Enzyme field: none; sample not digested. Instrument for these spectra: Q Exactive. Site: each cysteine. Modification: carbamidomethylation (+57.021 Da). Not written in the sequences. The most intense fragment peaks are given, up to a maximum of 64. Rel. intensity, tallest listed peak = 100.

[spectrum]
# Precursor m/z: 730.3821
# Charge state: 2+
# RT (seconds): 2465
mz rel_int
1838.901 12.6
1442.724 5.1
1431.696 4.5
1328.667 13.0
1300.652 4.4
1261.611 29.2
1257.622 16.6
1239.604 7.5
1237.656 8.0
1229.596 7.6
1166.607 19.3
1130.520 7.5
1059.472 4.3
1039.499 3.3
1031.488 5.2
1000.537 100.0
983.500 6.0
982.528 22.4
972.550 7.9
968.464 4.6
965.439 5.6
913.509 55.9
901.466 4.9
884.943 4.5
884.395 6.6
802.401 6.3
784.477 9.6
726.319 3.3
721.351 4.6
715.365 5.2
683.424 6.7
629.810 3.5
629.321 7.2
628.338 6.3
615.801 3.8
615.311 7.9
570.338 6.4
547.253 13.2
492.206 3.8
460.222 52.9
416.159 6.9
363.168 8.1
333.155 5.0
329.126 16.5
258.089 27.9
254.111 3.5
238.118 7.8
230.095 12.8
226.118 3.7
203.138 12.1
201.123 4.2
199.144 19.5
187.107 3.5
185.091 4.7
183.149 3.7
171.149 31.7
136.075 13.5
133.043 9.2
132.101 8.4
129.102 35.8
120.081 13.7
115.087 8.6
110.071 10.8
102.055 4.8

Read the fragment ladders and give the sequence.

At charge 2+, a precursor m/z of 730.3821 gives a neutral mass of 1458.750 Da.

With water plus a proton (19.018) as the starting point, the y ladder from the C-terminus reads:
y1 132.101: +113.083 = L/I
y2 203.138: +71.037 = A
y3 363.168: +160.030 = C(+57.02)
y4 460.222: +97.054 = P
y5 547.253: +87.031 = S
y(n) 1261.611: +714.358 = a gap of unknown composition
Gap between the last y ion and the whole peptide (MH+): 198.15 = tentatively V + V

With a proton (1.007) as the starting point, the b ladder from the N-terminus reads:
b2 199.144: +198.137 = tentatively V + V
b(n) 570.338: +371.194 = a gap of unknown composition
b(n) 683.424: +113.086 = L/I
b(n) 913.509: +230.085 = a gap that fits E + T (order open)
b(n) 1000.537: +87.028 = S
b(n) 1257.622: +257.085 = a gap that fits C(+57.02) + P, or E + Q (order open)
b(n) 1328.667: +71.045 = A
Interval from the last b ion to the full peptide (MH+ less H2O): 113.08 = L/I

So far the sequence reads [198.137][371.194]L[230.085]SPCAL, with masses in place of the unread parts. L = Leu or Ile.

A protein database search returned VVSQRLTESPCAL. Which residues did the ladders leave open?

198.137 Da is VV, whose residues add up to 198.137.
371.194 Da is SQR, whose residues add up to 371.192.
230.085 Da is TE, whose residues add up to 230.090.
The whole peptide comes to 1458.750 Da, against 1458.750 measured.

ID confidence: 0.99
Fragment annotation:
102.055,imm. E
132.101,y1
133.043,imm. C(cam)
171.149,a2
185.091,int. SP
187.107,int. VS
199.144,b2
203.138,y2
230.095,int. PC-CO
258.089,int. PC
329.126,int. PCA
363.168,y3
416.159,int. SPCA
460.222,y4
547.253,y5
570.338,b5
629.321,b11++
683.424,b6
913.509,b8
972.550,a9
982.528,b9-H2O
1000.537,b9
1239.604,b11-H2O
1257.622,b11
1261.611,y11
1328.667,b12